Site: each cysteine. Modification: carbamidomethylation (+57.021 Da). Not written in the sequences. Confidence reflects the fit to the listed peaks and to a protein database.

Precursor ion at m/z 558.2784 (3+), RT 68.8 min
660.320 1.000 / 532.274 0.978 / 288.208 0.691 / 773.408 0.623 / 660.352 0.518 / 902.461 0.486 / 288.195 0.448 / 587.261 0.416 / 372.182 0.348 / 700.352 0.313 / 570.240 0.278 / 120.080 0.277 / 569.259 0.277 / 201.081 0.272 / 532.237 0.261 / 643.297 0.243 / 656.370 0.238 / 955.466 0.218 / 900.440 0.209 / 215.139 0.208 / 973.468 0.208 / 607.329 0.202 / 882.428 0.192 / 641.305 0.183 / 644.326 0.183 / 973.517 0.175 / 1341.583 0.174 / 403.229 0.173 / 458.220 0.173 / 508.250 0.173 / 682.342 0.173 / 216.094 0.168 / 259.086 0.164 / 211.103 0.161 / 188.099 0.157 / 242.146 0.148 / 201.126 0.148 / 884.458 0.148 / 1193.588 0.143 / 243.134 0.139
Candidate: NTLEEIAELQEDIR, probability 0.99
Mods: none
Precursor error: -10.9 ppm
Intensity explained: 61%
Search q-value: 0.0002
Observed mass: 1671.813 Da
Order taken from the database: N1-T2, L3-E4, I13-R14
Ions assigned:
215.139 internal TL
216.094 b_2
243.134 internal LE
288.208 y_2
403.229 y_3
458.220 b_4
532.274 y_4
569.259 b_5-H2O
570.240 b_5-NH3
587.261 b_5
643.297 y_5-NH3
660.320 y_5
682.342 b_6-H2O
700.352 b_6
773.408 y_6
882.428 b_8-H2O
884.458 y_7-H2O
900.440 b_8
902.461 y_7
955.466 y_8-H2O

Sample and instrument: Species in the dataset: Pan troglodytes and Pongo pygmaeus. Sample details: material: sperm cells. Protease: trypsin. MS/MS acquired on Orbitrap Fusion.